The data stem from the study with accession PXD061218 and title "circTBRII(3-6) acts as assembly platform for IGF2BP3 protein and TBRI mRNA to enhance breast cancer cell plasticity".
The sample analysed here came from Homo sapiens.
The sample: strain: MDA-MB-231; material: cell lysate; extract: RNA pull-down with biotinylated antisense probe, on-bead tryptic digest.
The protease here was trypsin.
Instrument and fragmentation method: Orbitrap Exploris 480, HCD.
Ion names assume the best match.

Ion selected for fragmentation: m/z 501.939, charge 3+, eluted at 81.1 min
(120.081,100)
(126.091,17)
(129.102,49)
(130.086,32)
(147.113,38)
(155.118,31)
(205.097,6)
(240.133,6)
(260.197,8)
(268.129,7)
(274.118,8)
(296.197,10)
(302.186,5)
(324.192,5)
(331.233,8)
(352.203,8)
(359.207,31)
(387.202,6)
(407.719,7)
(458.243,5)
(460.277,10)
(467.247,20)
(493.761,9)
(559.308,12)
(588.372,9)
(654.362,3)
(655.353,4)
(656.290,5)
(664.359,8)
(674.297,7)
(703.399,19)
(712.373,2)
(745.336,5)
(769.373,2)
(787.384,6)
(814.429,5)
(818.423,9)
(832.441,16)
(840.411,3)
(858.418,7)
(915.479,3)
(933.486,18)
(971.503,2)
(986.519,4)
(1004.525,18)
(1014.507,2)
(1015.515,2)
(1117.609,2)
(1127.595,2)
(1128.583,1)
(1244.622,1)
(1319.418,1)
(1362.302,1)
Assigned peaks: immonium F = 120.081 | y1-H2O = 129.102 | y1 = 147.113 | y1-NH3 = 130.086 | a4 = 359.207 | y8(2+) = 467.247 | y6 = 703.399 | y8 = 933.486 | y9 = 1004.525 | y7 = 832.441 | y10(2+) = 559.308 | y4 = 460.277 | int(S(-h2o)LL) = 296.197 | y9-H2O(2+) = 493.761 | y5 = 588.372 | y3 = 331.233 | b3 = 274.118 | y6(2+) = 352.203 | y2 = 260.197 | y7-H2O(2+) = 407.719 | b2 = 205.097 | b4 = 387.202 | y7-H2O = 814.429 | y8-H2O(2+) = 458.243 | y9-H2O = 986.519 | y8-H2O = 915.479 | b7-H2O = 654.362 | y10 = 1117.609 | b12 = 1244.622
Proposed peptide: GFS(-h2o)LLATEDKEALK
Est. probability: 85%
Also possible: another sequence or form - 15%
Modifications: dehydration on S3 | Monoisotopic mass: 1502.7981 Da | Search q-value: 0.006 | Protein: Poly [ADP-ribose] polymerase 1 (PARP1, P09874) | Taxon: Homo sapiens | Residues whose order the peaks leave open: G1-F2